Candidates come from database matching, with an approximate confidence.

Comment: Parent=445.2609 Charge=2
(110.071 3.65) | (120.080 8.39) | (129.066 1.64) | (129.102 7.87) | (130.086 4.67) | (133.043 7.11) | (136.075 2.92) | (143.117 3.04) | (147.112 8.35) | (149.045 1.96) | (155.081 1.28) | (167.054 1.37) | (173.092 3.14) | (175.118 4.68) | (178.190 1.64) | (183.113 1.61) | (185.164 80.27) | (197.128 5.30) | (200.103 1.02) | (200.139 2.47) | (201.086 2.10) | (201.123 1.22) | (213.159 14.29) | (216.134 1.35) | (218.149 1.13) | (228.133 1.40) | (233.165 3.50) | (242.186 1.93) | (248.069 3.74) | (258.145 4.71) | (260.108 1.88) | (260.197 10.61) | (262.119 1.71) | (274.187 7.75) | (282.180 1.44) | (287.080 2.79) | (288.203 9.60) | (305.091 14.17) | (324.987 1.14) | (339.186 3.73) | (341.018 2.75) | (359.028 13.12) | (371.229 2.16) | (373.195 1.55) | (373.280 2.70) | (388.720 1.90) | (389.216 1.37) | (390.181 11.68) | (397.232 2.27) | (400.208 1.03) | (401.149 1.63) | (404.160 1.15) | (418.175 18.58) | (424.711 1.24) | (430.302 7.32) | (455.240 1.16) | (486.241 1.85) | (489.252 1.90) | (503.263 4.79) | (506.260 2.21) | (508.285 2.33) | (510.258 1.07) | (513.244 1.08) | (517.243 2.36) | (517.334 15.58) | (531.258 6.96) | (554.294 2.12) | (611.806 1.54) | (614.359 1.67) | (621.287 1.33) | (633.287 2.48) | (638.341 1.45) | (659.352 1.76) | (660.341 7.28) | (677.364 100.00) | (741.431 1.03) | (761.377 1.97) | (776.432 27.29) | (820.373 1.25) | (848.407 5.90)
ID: LVC[Carbamidomethyl]SGLLK
Probability correct: 99%
Other possibilities: none close
Mods: carbamidomethylation on C3
Calculated monoisotopic mass: 888.5103 Da
Intensity explained: 70%
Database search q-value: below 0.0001
Protein: Prenylcysteine oxidase 1-like (PCYOX1L, Q8NBM8)
Protein positions: 248-255
Order taken from the database: none
Fragment matches:
y1+	147.112
y2+	260.197
y3+	373.280
y4+	430.302
y5+	517.334
y6+	677.364
y6++	339.186
y7+	776.432
y7++	388.720
b2+	213.159
b5+	517.243
y1-H2O+	129.102
y1-NH3+	130.086
y2-H2O+	242.186
y6-H2O+	659.352
y6-NH3+	660.341
a2+	185.164
a5+	489.252
C[Carbamidomethyl]S internal	248.069
SGL internal	258.145
VC[Carbamidomethyl] internal	260.108
C[Carbamidomethyl]SG-H2O internal	287.080
C[Carbamidomethyl]SG internal	305.091
SGLL internal	371.229
VC[Carbamidomethyl]SG internal	404.160
C[Carbamidomethyl]SGL internal	418.175
immonium C(cam)	133.043

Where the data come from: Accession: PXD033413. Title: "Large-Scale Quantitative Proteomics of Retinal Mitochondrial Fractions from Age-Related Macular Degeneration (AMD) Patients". Organism(s): Homo sapiens. The digesting enzyme was trypsin. Acquired on Orbitrap Fusion Lumos.